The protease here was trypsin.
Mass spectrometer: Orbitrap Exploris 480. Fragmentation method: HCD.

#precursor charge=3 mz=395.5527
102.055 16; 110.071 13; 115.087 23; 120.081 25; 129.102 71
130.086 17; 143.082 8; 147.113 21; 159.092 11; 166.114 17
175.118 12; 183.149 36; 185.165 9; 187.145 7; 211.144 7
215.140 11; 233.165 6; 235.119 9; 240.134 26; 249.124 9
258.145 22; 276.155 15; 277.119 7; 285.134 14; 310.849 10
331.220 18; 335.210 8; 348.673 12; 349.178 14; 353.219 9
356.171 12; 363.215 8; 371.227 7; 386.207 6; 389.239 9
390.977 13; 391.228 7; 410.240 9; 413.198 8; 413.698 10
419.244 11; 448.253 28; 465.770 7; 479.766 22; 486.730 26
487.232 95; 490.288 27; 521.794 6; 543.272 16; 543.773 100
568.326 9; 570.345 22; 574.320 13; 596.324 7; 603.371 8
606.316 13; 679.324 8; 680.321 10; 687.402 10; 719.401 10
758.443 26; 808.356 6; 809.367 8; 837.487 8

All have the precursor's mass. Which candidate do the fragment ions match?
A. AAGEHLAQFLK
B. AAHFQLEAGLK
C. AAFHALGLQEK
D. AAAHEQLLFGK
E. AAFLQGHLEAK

C, that is, AAFHALGLQEK. Count of matched b and y ions: 3 for A, 4 for B, 9 for C, 4 for D and 4 for E.

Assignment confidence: very high, 99%
Assignments: E immonium = 102.06, H immonium = 110.07, a2 = 115.09, F immonium = 120.08, y1-H2O = 129.10, y1-NH3 = 130.09, b2 = 143.08, y1 = 147.11, y2-H2O = 258.15, y2 = 276.16, int. AFH = 356.17, y3-H2O = 386.21, b8 2+ = 391.23, y8 2+ = 448.25, y9 2+ = 521.79, y5 = 574.32, y6 = 687.40, y7 = 758.44
Probable co-eluting peptide: EKLGWKPHITLEK, charge 4, m/z 395.48; its peaks: b3 = 371.23, y3 = 389.24, y4 = 490.29, y5 = 603.37, y7 = 837.49